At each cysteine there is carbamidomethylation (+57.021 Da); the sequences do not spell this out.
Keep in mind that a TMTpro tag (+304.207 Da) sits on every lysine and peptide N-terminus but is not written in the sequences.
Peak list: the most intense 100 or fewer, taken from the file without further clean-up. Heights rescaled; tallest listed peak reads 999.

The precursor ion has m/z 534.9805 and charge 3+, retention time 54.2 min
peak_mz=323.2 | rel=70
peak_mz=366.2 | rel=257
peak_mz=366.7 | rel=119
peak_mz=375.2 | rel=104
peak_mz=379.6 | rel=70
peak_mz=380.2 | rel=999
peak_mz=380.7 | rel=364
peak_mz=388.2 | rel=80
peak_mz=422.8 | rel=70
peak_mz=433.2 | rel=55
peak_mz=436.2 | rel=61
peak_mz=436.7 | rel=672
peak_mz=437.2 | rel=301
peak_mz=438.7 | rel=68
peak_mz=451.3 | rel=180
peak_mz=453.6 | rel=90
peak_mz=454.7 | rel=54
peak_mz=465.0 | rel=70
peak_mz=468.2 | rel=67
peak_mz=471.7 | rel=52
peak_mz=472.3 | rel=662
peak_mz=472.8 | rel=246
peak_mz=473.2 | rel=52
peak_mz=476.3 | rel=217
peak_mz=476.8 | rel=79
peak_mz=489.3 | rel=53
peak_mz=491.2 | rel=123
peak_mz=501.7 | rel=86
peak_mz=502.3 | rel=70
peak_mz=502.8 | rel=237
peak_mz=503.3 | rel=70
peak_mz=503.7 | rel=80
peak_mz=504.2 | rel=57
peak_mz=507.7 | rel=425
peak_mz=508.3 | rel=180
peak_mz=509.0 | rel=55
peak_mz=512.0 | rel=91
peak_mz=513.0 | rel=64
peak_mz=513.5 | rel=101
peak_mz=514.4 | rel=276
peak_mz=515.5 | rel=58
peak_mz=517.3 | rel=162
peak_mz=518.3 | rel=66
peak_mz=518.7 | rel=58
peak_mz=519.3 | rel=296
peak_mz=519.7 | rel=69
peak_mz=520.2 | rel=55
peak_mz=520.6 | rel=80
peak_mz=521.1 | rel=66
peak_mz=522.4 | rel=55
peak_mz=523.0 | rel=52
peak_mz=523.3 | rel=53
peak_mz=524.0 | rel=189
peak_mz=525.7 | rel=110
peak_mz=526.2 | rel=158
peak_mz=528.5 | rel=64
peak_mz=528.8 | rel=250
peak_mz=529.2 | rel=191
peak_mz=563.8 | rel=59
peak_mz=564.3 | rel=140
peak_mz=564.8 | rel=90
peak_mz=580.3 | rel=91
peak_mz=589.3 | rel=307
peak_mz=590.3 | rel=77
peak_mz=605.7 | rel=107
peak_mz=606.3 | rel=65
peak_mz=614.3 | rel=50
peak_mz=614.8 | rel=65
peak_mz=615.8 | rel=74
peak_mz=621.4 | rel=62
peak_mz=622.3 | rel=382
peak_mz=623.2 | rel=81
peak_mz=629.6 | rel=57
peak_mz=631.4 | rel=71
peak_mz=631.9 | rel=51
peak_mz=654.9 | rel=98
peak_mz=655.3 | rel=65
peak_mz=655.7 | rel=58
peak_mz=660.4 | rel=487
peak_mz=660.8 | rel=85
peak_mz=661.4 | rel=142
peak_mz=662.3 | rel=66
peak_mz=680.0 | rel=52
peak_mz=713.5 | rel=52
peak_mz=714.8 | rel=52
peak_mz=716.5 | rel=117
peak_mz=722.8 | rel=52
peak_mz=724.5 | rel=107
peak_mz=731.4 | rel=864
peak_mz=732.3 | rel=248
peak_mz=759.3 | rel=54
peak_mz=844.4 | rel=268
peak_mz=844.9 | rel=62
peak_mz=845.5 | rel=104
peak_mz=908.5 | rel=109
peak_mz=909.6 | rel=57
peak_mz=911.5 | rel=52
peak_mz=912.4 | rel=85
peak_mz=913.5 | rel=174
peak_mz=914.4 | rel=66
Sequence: YPGHLAAITLSR [0.99]
Calculated mass: 1601.9214 Da; Source protein: Actin-related protein 5 (ACTR5, Q9H9F9); Position in protein: 230-241; Neutral mass: 1601.920 Da
Interpreted peaks:
- y7 2+, 366.2
- y3, 375.2
- b4 2+, 380.2
- y8 2+, 422.8
- b5 2+, 436.7
- b1, 468.2
- b6 2+, 472.3
- y4, 476.3
- y9 2+, 491.2
- b7 2+, 507.7
- y10 2+, 519.7
- p-H2O 3+, 529.2
- b8 2+, 564.3
- y5, 589.3
- y5 iso1, 590.3
- b3, 622.3
- b3 iso1, 623.2
- y6, 660.4
- y7, 731.4
- y7 iso1, 732.3
- b4, 759.3
- y8, 844.4

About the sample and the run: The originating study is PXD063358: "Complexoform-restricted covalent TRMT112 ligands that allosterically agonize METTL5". Species sampled: Homo sapiens. The sample: strain: Ramos; material: cells; extract: streptavidin enrichment of probe-labelled proteins (protein-directed ABPP); method: TMT multiplex, MS3, Orbitrap; multiplexed conditions: DMSO or competitors FWG-1A, FWG-1B, FWG-2A, FWG-2B (50 µM, 3 h) followed by alkyne probes FWG-3A, FWG-3B, FWG-4A, FWG-4B (10 µM, 1 h); fraction: 10. The digestion used trypsin. Spectra were acquired by CID fragmentation. MS2 resolution: low (0.5 m/z tolerance).